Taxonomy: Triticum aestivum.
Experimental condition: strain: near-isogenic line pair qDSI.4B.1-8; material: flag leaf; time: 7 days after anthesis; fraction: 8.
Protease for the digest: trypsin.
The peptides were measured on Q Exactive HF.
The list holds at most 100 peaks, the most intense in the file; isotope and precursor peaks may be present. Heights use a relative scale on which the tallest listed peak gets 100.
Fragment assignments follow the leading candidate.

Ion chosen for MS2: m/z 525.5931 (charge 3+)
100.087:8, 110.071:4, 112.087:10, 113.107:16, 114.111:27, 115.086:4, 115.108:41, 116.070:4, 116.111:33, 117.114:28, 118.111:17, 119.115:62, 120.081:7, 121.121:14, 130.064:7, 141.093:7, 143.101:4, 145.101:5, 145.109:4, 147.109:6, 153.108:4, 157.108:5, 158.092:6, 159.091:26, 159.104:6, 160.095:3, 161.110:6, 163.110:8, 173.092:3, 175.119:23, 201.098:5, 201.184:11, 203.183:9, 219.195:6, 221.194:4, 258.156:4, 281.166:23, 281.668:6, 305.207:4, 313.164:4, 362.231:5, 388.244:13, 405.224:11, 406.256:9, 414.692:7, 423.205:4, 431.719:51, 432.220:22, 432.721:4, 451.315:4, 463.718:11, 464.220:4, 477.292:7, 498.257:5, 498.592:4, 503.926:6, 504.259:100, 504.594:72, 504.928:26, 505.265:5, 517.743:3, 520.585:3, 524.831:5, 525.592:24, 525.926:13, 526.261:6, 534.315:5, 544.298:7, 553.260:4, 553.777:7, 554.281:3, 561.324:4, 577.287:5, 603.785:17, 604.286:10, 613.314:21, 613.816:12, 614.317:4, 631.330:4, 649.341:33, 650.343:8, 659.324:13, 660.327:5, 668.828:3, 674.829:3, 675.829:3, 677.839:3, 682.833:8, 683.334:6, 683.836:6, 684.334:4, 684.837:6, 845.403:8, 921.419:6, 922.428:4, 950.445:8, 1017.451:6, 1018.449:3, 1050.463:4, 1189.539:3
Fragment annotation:
175.119 → y1 +R
313.164 → y4 2+ +RFM(+15.99)
463.718 → y6 2+ +WD
406.256 → b1 +(+304.21)-T
477.292 → b2 +A
534.315 → b3 +G
649.341 → b4 +D
950.445 → b6 +WD
553.777 → b7 2+ +R
157.108 → y1-H2O
158.092 → y1-NH3
258.156 → y2-CH4SO
405.224 → y3-CH4SO
561.324 → y4-CH4SO
281.166 → y4-CH4SO 2+
431.719 → y6-CH4SO 2+
631.330 → b4-H2O
504.259 → precursor-CH4SO 3+
525.592 → precursor 3+
112.087 → R-NH3 immonium
159.091 → W immonium
113.107 → tag reporter
114.111 → tag reporter
115.108 → tag reporter
116.111 → tag reporter
117.114 → tag reporter
118.111 → tag reporter
119.115 → tag reporter
121.121 → tag reporter
160.095 → W immonium isotope
281.668 → y4-CH4SO 2+ isotope
432.220 → y6-CH4SO 2+ isotope
432.721 → y6-CH4SO 2+ 2nd isotope
464.220 → y6 2+ isotope
504.594 → precursor-CH4SO 3+ isotope
504.928 → precursor-CH4SO 3+ 2nd isotope
505.265 → precursor-CH4SO 3+ 3rd isotope
525.926 → precursor 3+ isotope
526.261 → precursor 3+ 2nd isotope
554.281 → b7 2+ isotope
650.343 → b4 isotope
Suggested sequence: (+304.21)-TAGDWDRFM(+15.99)R (high)
Formula: C61[13C]7H103N20[15N]O20S
Calculated mass: 1573.7614 Da
Bonds covered: 7 of 9
Observed mass: 1573.757 Da